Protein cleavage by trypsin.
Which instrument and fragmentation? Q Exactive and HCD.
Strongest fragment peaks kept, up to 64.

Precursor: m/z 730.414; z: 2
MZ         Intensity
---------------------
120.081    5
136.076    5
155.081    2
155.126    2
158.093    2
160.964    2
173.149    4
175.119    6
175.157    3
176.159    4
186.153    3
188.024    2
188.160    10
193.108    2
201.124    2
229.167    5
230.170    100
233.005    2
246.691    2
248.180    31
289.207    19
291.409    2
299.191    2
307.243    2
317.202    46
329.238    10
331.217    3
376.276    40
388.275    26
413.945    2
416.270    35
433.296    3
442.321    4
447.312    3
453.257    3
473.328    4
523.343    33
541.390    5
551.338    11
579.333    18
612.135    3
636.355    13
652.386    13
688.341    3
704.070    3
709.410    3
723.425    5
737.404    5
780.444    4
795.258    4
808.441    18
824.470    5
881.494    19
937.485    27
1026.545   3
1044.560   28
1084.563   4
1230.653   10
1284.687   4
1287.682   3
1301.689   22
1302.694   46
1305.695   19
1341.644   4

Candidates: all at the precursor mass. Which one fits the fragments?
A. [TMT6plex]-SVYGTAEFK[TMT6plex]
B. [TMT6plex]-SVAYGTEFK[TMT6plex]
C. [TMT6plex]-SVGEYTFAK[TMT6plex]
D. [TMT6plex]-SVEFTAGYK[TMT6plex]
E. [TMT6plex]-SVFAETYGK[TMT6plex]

A
For the b and y ions, the match counts are 15 for A, 9 for B, 6 for C, 5 for D and 6 for E.

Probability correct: 0.99
Identified fragments: 376.276 -> y1 +K[TMT6plex], 523.343 -> y2 +F, 652.386 -> y3 +E, 723.425 -> y4 +A, 824.470 -> y5 +T, 881.494 -> y6 +G, 1044.560 -> y7 +Y, 317.202 -> b1 +[TMT6plex]-S, 416.270 -> b2 +V, 579.333 -> b3 +Y, 636.355 -> b4 +G, 737.404 -> b5 +T, 808.441 -> b6 +A, 937.485 -> b7 +E, 1084.563 -> b8 +F, 1026.545 -> y7-H2O, 289.207 -> a1, 388.275 -> a2, 551.338 -> a3, 709.410 -> a5, 780.444 -> a6, 120.081 -> Imm-F, 136.076 -> Imm-Y, 230.170 -> cleaved tag